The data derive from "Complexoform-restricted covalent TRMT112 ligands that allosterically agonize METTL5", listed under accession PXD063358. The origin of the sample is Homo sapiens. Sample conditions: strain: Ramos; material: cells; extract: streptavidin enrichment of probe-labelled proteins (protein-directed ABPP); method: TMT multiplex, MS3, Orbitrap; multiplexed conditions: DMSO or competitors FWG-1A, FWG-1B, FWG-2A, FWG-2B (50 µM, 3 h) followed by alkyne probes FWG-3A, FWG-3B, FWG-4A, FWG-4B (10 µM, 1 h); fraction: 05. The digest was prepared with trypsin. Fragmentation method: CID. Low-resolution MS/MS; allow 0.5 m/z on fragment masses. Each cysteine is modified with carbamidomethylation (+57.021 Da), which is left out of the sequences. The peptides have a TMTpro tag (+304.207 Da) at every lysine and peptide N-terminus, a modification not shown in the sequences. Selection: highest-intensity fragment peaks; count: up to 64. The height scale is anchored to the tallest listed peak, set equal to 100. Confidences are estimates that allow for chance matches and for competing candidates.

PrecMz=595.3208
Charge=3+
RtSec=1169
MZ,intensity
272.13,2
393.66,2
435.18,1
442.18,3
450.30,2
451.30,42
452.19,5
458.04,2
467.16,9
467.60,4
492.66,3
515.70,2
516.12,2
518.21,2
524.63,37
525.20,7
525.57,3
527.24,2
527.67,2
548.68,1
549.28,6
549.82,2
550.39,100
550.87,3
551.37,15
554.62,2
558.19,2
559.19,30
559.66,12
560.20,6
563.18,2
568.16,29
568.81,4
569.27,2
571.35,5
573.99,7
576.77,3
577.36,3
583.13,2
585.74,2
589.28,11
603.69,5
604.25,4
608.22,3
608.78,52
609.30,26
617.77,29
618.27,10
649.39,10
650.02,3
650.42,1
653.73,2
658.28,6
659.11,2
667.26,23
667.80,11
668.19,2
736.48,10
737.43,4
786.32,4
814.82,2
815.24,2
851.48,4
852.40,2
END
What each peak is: y1 = 451.30, y2 = 550.39, y3 = 649.39, y4 = 736.48, y5 = 851.48, b1 = 442.18, b2 = 571.35, b4 = 786.32, b5^2+ = 467.16, b6^2+ = 524.63, b7^2+ = 568.16, b8^2+ = 617.77, b9^2+ = 667.26, b7-H2O^2+ = 559.19, b8-H2O^2+ = 608.78, precursor-H2O^3+ = 589.28, y1 13C = 452.19, y4 13C = 737.43, y5 13C = 852.40
Proposed sequence: HESQM[Oxidation]DSVVK (confidence 99%)
Mods: oxidation on M5
Theoretical neutral mass: 1782.9431 Da
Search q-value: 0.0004
Source protein: Receptor expression-enhancing protein 5 (REEP5, Q00765)
Location: 148-157
Protein's organism: Homo sapiens
Measured neutral mass: 1782.941 Da
Order taken from the database: S3-Q4